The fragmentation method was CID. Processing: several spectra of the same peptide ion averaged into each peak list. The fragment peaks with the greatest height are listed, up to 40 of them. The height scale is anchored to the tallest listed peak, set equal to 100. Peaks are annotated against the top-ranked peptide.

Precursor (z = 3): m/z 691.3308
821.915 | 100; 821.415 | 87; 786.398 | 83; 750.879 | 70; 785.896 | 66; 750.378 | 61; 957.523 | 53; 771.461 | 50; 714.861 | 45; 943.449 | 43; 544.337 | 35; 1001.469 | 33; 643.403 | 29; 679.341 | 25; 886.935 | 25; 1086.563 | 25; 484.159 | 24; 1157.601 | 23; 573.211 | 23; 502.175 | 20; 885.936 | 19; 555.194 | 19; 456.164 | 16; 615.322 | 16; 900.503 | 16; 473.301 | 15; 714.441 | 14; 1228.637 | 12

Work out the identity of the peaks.
473.301 y4, 544.337 y5, 643.403 y6, 714.441 y7, 771.461 y8, 900.503 y9, 957.523 y10, 1086.563 y11, 1157.601 y12, 1228.637 y13, 679.341 y14++, 714.861 y15++, 750.378 y16++, 785.896 y17++, 821.415 y18++, 885.936 y19++, 943.449 y20++, 502.175 b5, 573.211 b6, 484.159 b5-H2O, 555.194 b6-H2O, 750.879 y16++ 13C, 786.398 y17++ 13C, 821.915 y18++ 13C

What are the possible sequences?
ADN(+0.98)EAAAAEAAEGEGAVATKPK
Certainty: 99%
Next best: none found

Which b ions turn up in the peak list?
b5 and b6.

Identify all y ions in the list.
y4, y5, y6, y7, y8, y9, y10, y11, y12, y13, y14, y15, y16, y17, y18, y19 and y20.